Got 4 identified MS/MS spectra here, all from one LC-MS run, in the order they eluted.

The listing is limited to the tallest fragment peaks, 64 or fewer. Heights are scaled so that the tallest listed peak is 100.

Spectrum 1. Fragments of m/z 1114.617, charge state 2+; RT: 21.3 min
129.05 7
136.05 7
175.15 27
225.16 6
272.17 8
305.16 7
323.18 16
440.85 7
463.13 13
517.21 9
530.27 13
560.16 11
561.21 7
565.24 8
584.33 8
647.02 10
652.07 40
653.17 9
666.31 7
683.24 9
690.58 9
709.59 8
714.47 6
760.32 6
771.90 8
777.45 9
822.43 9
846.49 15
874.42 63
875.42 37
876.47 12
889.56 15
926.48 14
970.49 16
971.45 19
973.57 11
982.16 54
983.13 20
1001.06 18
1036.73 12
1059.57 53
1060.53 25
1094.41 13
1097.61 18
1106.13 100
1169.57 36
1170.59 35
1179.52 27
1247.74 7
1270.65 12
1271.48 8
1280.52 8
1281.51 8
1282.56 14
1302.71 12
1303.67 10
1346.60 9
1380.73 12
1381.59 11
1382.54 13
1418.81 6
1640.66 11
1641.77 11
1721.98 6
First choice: IATGQIAGVDKDGRPLQPHVR (90%)
Backbone bonds with an ion: 6 of 20; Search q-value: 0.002; Residues the ladder does not order: I1-I6, A7-V9, K11-D12, G13-R14, P15-V20
Annotated peaks:
y1	175.15
b6	584.33
y11++	652.07
y12++	709.59
y7	846.49
b10	926.48
y9	1059.57
y9 iso1	1060.53
b12	1169.57
y11	1302.71
y11 iso1	1303.67

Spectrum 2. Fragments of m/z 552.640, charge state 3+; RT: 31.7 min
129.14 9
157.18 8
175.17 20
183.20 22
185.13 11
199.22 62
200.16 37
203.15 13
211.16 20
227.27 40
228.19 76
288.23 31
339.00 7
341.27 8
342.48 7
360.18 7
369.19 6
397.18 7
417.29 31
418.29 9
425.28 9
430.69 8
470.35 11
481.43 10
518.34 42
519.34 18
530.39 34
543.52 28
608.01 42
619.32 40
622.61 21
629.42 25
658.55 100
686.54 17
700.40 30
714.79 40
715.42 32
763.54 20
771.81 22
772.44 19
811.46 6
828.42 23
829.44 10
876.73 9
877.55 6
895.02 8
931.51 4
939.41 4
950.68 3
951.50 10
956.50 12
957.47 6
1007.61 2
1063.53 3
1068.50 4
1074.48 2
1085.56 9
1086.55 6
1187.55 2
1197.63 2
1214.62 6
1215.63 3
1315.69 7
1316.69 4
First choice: LNITEEQQAVLNRK (99%)
Backbone bonds with an ion: 9 of 13; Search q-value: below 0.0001; Residues the ladder does not order: E6-Q7, Q8-A9, N12-K14
Annotated peaks:
y1-H2O	129.14
b2-NH3	211.16
b2	228.19
b3	341.27
y3	417.29
y3 iso1	418.29
b4-NH3	425.28
y4	530.39
y9++	543.52
y10++	608.01
y5	629.42
y11++	658.55
b6 or y6	700.40
y12++	714.79
y13++	771.81
b7	828.42
b7 iso1	829.44
b8 or y8	956.50
y9	1085.56
y9 iso1	1086.55
y10-NH3	1197.63
y10	1214.62
y10 iso1	1215.63
y11	1315.69
y11 iso1	1316.69

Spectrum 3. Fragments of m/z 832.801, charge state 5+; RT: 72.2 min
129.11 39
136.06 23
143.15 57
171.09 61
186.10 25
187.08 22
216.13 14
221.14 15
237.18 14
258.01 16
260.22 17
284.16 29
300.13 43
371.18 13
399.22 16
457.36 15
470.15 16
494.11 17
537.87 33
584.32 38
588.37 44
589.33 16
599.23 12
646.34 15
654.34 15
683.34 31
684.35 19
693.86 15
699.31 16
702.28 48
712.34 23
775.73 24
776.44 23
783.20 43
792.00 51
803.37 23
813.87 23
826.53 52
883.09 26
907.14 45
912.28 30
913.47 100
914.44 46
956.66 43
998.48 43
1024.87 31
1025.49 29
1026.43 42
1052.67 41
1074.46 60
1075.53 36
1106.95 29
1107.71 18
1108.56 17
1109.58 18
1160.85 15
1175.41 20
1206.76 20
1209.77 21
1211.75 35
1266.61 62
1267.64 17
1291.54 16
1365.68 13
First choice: VASGEAGGITQHIGAYHVETDNGMITFLDTPGHAAFTSMR (90%)
Backbone bonds with an ion: 11 of 39; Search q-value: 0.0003; Residues the ladder does not order: V1-A2, G4-V18, E19-M24, T26-F27, L28-D29, P31-H33, A35-F36, T37-R40
Annotated peaks:
immonium Y	136.06
a2	143.15
b2	171.09
b3	258.01
y4	494.11
y10++	537.87
y11++	588.37
y13++	702.28
y6	712.34
y7	783.20
y15++	826.53
y16++	883.09
y10	1074.46
y10 iso1	1075.53
y11	1175.41
y22++	1206.76

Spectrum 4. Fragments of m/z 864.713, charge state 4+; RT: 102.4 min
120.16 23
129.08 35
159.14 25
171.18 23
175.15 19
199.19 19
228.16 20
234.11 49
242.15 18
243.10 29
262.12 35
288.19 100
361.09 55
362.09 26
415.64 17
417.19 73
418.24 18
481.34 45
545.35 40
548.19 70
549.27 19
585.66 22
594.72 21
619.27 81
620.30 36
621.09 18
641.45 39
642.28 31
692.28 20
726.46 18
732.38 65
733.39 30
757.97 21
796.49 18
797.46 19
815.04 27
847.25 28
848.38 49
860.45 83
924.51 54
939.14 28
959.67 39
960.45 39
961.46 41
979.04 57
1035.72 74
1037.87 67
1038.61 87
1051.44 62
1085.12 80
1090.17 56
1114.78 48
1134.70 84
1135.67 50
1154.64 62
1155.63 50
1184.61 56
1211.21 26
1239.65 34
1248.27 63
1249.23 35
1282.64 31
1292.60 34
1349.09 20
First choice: QNHINLGAIQVVVLDEADRMYDLGFIKDIR (90%)
Backbone bonds with an ion: 9 of 29; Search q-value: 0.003; Residues the ladder does not order: Q1-N2, H3-Q10, D15-M20, Y21-D28
Annotated peaks:
immonium F	120.16
y1	175.15
b2	243.10
y2	288.19
b9++ or y8++	481.34
b10++	545.35
b11++	594.72
a6	692.28
y7 or b8	848.38
parent-H2O++++	860.45
y8 or b9	961.46
y16++	979.04
y17++	1035.72
y18++	1085.12
y19++	1134.70
y20++	1184.61
y10	1239.65
y21++ or b22++	1248.27

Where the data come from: Proteolysis was carried out with trypsin. Tandem mass spectra were obtained on Orbitrap Fusion by means of HCD fragmentation. Fragments were measured at unit resolution, so match them within 0.5 m/z.